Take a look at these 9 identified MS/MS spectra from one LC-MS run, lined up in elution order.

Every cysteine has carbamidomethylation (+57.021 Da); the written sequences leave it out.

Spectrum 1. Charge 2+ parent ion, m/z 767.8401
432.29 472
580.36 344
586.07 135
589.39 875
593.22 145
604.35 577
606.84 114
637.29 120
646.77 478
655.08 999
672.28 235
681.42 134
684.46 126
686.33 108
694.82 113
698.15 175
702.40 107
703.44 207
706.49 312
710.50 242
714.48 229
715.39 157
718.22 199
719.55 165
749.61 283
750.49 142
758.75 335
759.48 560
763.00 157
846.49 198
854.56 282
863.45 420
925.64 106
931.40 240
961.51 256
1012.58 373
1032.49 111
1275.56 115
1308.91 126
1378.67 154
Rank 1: LEDQADSGDGERSR 99%
Peaks accounted for: 432.29 y8^2+, 589.39 y11^2+, 604.35 y5, 637.29 b12^2+, 646.77 y12^2+, 672.28 b6, 702.40 y6-NH3 or y13-H2O^2+, 719.55 y6, 758.75 parent-H2O^2+, 846.49 y8-NH3, 863.45 y8, 931.40 b9, 961.51 y9-NH3, 1032.49 y10-NH3, 1275.56 y12-NH3

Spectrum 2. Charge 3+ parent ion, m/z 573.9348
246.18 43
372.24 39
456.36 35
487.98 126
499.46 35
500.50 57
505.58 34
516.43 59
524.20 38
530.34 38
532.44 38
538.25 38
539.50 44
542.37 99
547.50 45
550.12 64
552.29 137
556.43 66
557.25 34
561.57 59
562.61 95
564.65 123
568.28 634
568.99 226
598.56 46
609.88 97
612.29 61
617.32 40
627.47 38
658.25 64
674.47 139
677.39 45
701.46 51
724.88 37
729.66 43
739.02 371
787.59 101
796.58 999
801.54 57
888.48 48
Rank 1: KDEEDENRNSINTR 90%
Peaks accounted for: 372.24 y3-H2O, 487.98 y8^2+, 552.29 y9^2+, 568.28 parent-H2O^3+, 617.32 b5, 674.47 y11^2+, 739.02 y12^2+, 787.59 y13-H2O^2+, 796.58 y13^2+

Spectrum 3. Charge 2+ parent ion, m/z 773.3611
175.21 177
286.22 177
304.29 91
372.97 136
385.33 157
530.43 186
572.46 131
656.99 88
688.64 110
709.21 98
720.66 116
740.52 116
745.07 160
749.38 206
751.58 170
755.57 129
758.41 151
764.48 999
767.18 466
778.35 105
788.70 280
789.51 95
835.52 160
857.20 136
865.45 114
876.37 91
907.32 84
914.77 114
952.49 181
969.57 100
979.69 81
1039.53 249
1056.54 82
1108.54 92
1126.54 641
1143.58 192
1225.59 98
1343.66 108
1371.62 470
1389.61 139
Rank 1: [Acetyl]-SSSVSSSSTFRSER 99%
Peaks accounted for: 175.21 y1, 286.22 b3-H2O or y2-H2O, 304.29 y2 or b3, 385.33 b4-H2O, 530.43 y4-NH3, 572.46 y10^2+, 709.21 y13^2+, 751.58 b8, 764.48 parent-H2O^2+, 778.35 y6-NH3, 865.45 y7-NH3, 952.49 y8-NH3, 969.57 y8, 1039.53 y9-NH3, 1056.54 y9, 1126.54 y10-NH3, 1143.58 y10, 1225.59 b12-NH3 or y11-NH3, 1343.66 a13, 1371.62 b13

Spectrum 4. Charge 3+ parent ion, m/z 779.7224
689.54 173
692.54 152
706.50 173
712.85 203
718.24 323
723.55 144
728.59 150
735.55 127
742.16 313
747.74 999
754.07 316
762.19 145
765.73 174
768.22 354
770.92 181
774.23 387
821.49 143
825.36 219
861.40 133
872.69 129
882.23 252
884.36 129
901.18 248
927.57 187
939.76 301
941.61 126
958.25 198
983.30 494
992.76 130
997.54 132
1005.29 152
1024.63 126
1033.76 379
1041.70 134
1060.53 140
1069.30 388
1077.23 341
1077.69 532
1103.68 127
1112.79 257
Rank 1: LASTSDIDEKENRDTSSSLIR 90%
Peaks accounted for: 742.16 y20^3+, 768.22 y13^2+, 825.36 y14^2+, 861.40 y8-NH3, 882.23 y15^2+ or b16^2+, 939.76 y16^2+, 983.30 y17^2+, 1033.76 y18^2+, 1060.53 b10, 1077.23 y19^2+, 1112.79 y20^2+

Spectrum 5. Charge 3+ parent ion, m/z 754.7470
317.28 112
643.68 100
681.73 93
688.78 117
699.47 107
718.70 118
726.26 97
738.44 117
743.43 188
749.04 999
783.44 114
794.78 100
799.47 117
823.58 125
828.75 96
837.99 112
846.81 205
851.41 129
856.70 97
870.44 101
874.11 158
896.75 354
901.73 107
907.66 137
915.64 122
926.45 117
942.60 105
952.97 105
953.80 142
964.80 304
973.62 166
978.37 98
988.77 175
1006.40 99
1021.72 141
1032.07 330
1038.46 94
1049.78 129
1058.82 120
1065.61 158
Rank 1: QASAIVKEIHRNESPGIDLGK 99%
Peaks accounted for: 317.28 y3, 699.47 y7, 718.70 y13^2+, 749.04 parent-H2O^3+, 799.47 a8, 846.81 y15^2+, 896.75 y16^2+, 915.64 y9, 952.97 y17^2+, 964.80 b18-H2O^2+, 973.62 b18^2+, 988.77 y18^2+, 1032.07 y19^2+, 1049.78 b20-H2O^2+, 1058.82 b20^2+ or y20-H2O^2+

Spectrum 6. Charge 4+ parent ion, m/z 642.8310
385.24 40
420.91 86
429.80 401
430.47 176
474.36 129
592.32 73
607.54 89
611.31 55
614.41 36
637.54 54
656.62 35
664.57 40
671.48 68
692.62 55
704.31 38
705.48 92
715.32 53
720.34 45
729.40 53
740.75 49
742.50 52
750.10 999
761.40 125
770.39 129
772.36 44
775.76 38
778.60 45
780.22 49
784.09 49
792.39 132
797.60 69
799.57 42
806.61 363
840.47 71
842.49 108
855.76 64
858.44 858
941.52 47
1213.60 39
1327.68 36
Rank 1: GVQKEEVKAEDLGDIVPGTEPETK 90%
Peaks accounted for: 420.91 y8-H2O^2+, 429.80 y8^2+, 474.36 y4, 607.54 b11^2+, 671.48 b6, 692.62 b13^2+, 704.31 y6, 750.10 b14^2+, 761.40 y7, 770.39 b7, 797.60 b15-H2O^2+, 806.61 b15^2+, 840.47 y8-H2O, 858.44 y8, 1213.60 b11

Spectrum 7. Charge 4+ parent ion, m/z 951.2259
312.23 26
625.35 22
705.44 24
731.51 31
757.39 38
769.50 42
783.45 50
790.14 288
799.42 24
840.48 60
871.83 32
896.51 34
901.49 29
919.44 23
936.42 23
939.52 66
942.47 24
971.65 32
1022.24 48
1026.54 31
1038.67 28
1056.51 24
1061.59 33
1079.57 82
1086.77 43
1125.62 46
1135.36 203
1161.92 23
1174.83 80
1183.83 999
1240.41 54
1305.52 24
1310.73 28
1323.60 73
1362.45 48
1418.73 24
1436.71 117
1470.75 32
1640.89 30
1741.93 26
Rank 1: SKSVSEISTCPFLPPETAETGLCKGSVVASQIEHR 99%
Peaks accounted for: 312.23 y2, 731.51 b7, 769.50 y6, 840.48 y7, 901.49 b9-H2O, 919.44 b9, 939.52 y8, 971.65 y18^2+, 1038.67 y9, 1061.59 b10-H2O, 1079.57 b10, 1086.77 y20^2+, 1125.62 y10, 1135.36 y21^2+, 1183.83 y22^2+, 1240.41 y23^2+, 1323.60 b12, 1362.45 y25^2+, 1418.73 b13-H2O, 1436.71 b13, 1470.75 y13, 1640.89 y15

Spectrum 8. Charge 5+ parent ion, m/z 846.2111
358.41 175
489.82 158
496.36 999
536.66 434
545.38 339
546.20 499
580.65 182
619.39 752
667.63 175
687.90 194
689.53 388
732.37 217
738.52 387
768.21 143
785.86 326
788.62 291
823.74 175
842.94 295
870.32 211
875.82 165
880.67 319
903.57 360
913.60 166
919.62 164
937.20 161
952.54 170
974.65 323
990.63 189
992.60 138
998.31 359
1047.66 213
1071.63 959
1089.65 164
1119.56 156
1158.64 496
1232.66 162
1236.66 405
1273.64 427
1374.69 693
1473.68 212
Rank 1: HGYPVIAHDVFPEACKEFQELGTQVTDSPADVAEKADR 90%
Peaks accounted for: 358.41 b3, 545.38 b10^2+, 667.63 b12^2+ or b6, 687.90 y13^2+, 689.53 y6, 738.52 b7, 785.86 b20^3+, 788.62 y7, 823.74 b21^3+, 880.67 y17^2+, 903.57 y8, 937.20 y18^2+, 974.65 y9, 990.63 b9, 1071.63 y10, 1089.65 b10, 1158.64 y11, 1236.66 b11, 1273.64 y12, 1374.69 y13, 1473.68 y14

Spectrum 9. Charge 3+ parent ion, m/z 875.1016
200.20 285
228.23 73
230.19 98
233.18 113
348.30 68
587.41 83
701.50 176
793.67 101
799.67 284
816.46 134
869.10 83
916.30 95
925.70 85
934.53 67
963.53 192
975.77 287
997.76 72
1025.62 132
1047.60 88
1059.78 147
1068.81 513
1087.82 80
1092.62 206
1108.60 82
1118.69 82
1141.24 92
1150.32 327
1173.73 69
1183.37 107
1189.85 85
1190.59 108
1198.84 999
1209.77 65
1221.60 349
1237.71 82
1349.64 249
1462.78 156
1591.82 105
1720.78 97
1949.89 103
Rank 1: NLPYSVTQEELKEEFDNALEVR 99%
Peaks accounted for: 200.20 a2, 228.23 b2, 587.41 y5, 701.50 y6, 799.67 y20^3+, 816.46 y7, 869.10 parent-H2O^3+, 963.53 y8, 975.77 y16^2+, 1059.78 y18-H2O^2+, 1068.81 y18^2+, 1092.62 y9, 1141.24 y19-H2O^2+, 1150.32 y19^2+, 1189.85 y20-H2O^2+, 1198.84 y20^2+, 1221.60 y10, 1349.64 y11, 1462.78 y12, 1591.82 y13, 1720.78 y14, 1949.89 y16

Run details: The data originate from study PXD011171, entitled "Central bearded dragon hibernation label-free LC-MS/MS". Organism: Pogona vitticeps. The peptides result from digestion with trypsin. Acquisition instrument: Orbitrap Fusion Lumos. Expect fragment mass errors of up to 0.5 m/z.